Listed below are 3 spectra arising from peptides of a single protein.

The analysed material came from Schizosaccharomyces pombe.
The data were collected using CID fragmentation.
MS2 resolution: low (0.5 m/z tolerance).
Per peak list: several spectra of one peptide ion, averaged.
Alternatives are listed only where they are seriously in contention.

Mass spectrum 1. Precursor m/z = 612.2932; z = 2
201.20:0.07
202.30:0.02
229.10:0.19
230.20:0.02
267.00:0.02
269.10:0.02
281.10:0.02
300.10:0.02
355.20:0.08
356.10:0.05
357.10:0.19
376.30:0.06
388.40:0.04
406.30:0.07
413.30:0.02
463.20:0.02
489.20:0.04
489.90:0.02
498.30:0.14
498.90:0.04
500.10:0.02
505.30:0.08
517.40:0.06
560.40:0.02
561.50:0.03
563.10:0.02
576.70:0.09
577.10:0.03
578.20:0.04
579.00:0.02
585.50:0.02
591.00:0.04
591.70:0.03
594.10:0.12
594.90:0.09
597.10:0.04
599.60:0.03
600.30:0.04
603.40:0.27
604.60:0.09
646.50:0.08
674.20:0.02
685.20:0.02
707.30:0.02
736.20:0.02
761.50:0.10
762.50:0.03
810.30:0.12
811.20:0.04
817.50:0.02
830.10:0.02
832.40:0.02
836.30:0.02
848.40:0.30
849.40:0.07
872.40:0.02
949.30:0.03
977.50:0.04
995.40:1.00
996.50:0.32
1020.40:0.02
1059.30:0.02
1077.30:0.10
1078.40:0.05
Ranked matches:
1. VEFSDEELQK | 0.99
Annotated peaks: a2 (201.20), b2 (229.10), b3 (376.30), y3 (388.40), y8++ (498.30), y4 (517.40), b5 (578.20), precursor-H2O++ (603.40), y5 (646.50), b6 (707.30), y6 (761.50), y6 M+1 (762.50), b7 (836.30), y7 (848.40), y7 M+1 (849.40), b8 (949.30), y8-H2O (977.50), y8 (995.40), y8 M+1 (996.50), b9 (1077.30), b9 M+1 (1078.40)

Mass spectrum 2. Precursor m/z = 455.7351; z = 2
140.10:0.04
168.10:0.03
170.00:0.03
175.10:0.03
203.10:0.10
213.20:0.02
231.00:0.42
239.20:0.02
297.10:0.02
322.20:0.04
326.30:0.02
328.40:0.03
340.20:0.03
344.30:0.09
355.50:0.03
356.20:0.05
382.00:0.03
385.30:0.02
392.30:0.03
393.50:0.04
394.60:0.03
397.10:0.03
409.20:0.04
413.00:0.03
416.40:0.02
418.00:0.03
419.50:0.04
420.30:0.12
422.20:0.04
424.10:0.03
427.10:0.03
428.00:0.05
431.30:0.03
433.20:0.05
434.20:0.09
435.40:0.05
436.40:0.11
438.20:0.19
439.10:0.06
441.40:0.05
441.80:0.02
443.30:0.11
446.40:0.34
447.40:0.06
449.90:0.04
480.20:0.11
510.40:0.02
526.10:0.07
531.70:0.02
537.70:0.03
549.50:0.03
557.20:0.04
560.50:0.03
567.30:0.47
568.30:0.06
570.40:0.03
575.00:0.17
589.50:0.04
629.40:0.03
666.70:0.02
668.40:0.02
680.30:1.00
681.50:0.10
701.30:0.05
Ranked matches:
1. TEISSAFR | 0.99
Annotated peaks: y1 (175.10), a2 (203.10), b2 (231.00), y2 (322.20), b3 (344.30), b4 (431.30), precursor-H2O++ (446.40), y4 (480.20), y5 (567.30), y5 M+1 (568.30), y6 (680.30)

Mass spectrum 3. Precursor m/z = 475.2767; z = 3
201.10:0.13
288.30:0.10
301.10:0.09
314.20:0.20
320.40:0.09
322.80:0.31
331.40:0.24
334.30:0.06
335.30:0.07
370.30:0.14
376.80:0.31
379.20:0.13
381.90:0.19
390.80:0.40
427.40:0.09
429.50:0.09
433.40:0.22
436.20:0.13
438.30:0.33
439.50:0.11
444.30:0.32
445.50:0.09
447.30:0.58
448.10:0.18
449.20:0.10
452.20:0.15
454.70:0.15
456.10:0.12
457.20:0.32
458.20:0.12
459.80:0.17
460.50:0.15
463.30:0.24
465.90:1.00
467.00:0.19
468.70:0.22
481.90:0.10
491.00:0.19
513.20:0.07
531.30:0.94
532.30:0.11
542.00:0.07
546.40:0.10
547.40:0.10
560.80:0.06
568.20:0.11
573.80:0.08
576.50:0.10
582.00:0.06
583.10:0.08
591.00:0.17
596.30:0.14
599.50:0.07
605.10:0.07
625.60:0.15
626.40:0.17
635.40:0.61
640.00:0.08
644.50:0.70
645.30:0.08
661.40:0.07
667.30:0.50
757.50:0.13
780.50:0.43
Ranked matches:
1. TIHSEVILSLSPK | 0.99
Annotated peaks: y6++ (322.80), y3 (331.40), y7++ (379.20), b7++ (390.80), b8-H2O++ (438.30), y4 (444.30), b8++ (447.30), b9++ (491.00), y5-H2O (513.20), y5 (531.30), y5 M+1 (532.30), b10++ (547.40), b5 (568.20), b11-H2O++ (582.00), b11++ (591.00), y6 (644.50), b6 (667.30), y7 (757.50), b7 (780.50)

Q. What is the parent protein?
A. EKC/KEOPS complex subunit cgi121 (cgi121, Q9P7J3).

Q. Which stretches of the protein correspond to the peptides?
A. TIHSEVILSLSPK (72-84), TEISSAFR (85-92), VEFSDEELQK (130-139).

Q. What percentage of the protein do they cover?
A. Coverage 18% (31/174 residues).